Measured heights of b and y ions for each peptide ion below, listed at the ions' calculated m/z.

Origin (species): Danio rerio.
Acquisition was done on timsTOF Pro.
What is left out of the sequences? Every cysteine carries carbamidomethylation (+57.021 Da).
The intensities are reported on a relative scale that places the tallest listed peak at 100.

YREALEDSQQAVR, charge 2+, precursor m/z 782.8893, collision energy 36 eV
• 345.22 | 59.0 y3
• 449.21 | 46.1 b3
• 473.28 | 25.6 y4
• 520.25 | 97.4 b4
• 688.37 | 64.1 y6
• 762.38 | 100.0 b6
• 803.40 | 94.9 y7
• 877.41 | 74.4 b7
• 932.44 | 53.9 y8
• 1045.53 | 46.1 y9
• 1245.61 | 56.4 y11

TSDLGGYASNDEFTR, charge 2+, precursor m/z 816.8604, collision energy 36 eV
• 276.17 | 13.8 y2
• 304.11 | 100.0 b3
• 417.20 | 40.0 b4
• 423.24 | 17.9 y3
• 474.22 | 62.1 b5
• 531.24 | 51.7 b6
• 552.28 | 36.5 y4
• 667.30 | 22.8 y5
• 694.30 | 33.8 b7
• 765.34 | 19.3 b8
• 781.35 | 24.1 y6
• 852.37 | 25.5 b9
• 868.38 | 29.7 y7
• 939.42 | 14.5 y8
• 1081.44 | 7.6 b11
• 1102.48 | 22.8 y9
• 1159.50 | 26.9 y10
• 1216.52 | 13.8 y11
• 1329.61 | 22.8 y12

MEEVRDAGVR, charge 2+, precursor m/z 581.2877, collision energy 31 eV
• 261.09 | 30.3 b2
• 274.19 | 12.6 y2
• 390.13 | 13.1 b3
• 402.25 | 100.0 y4
• 489.20 | 27.4 b4
• 517.27 | 20.6 y5
• 645.30 | 20.6 b5
• 673.37 | 10.9 y6
• 760.33 | 13.7 b6
• 888.39 | 28.6 b8
• 987.46 | 32.0 b9

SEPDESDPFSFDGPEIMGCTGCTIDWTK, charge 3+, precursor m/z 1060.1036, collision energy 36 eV
• 217.08 | 33.3 b2
• 248.16 | 52.8 y2
• 429.16 | 55.6 b4
• 434.24 | 15.3 y3
• 462.22 | 51.4 y7²⁺
• 549.27 | 77.8 y4
• 558.20 | 72.2 b5
• 621.27 | 38.9 y10²⁺
• 645.24 | 100.0 b6
• 649.78 | 59.7 y11²⁺
• 715.30 | 66.7 y12²⁺
• 760.26 | 12.5 b7
• 763.40 | 29.2 y6
• 771.84 | 62.5 y13²⁺
• 884.89 | 69.4 y15²⁺
• 913.40 | 50.0 y16²⁺
• 923.43 | 29.2 y7
• 970.91 | 15.3 y17²⁺
• 980.45 | 12.5 y8
• 1004.38 | 44.4 b9
• 1044.45 | 44.4 y18²⁺
• 1081.50 | 36.1 y9
• 1087.96 | 40.3 y19²⁺
• 1091.42 | 38.9 b10
• 1210.02 | 45.8 y21²⁺
• 1238.48 | 15.3 b11
• 1241.53 | 29.2 y10
• 1267.54 | 65.3 y22²⁺
• 1298.55 | 44.4 y11
• 1311.05 | 58.3 y23²⁺
• 1353.51 | 54.2 b12

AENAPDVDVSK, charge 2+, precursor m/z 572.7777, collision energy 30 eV
• 201.09 | 54.6 b2
• 234.14 | 46.5 y2
• 315.13 | 100.0 b3
• 333.21 | 59.3 y3
• 386.17 | 51.2 b4
• 448.24 | 27.9 y4
• 547.31 | 41.9 y5
• 598.25 | 20.9 b6
• 662.34 | 40.7 y6
• 697.32 | 14.0 b7
• 759.39 | 74.4 y7
• 830.43 | 47.7 y8
• 944.47 | 37.2 y9
• 998.44 | 11.6 b10
• 1073.51 | 23.3 y10

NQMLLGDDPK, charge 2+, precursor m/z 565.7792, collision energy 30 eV
• 243.11 | 18.4 b2
• 244.17 | 68.8 y2
• 359.19 | 32.0 y3
• 374.15 | 44.0 b3
• 474.22 | 40.8 y4
• 487.23 | 25.6 b4
• 531.24 | 67.2 y5
• 600.32 | 19.2 b5
• 644.33 | 100.0 y6
• 657.34 | 24.8 b6
• 757.41 | 35.2 y7
• 887.39 | 7.2 b8
• 888.45 | 48.0 y8
• 984.45 | 20.0 b9

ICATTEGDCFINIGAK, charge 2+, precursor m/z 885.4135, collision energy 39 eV
• 274.12 | 64.4 b2
• 275.17 | 64.4 y3
• 345.16 | 100.0 b3
• 388.26 | 41.6 y4
• 446.21 | 41.6 b4
• 502.30 | 30.7 y5
• 547.25 | 21.8 b5
• 615.38 | 10.9 y6
• 676.30 | 36.6 b6
• 762.45 | 43.6 y7
• 848.35 | 19.8 b8
• 922.48 | 28.7 y8
• 1008.38 | 30.7 b9
• 1037.51 | 9.9 y9
• 1094.53 | 34.6 y10
• 1223.57 | 8.9 y11
• 1496.70 | 8.9 y14

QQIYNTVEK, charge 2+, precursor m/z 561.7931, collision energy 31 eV
• 257.12 | 53.7 b2
• 276.16 | 62.0 y2
• 375.22 | 65.3 y3
• 476.27 | 31.4 y4
• 533.27 | 27.3 b4
• 590.31 | 63.6 y5
• 647.31 | 28.1 b5
• 753.38 | 100.0 y6
• 866.46 | 33.9 y7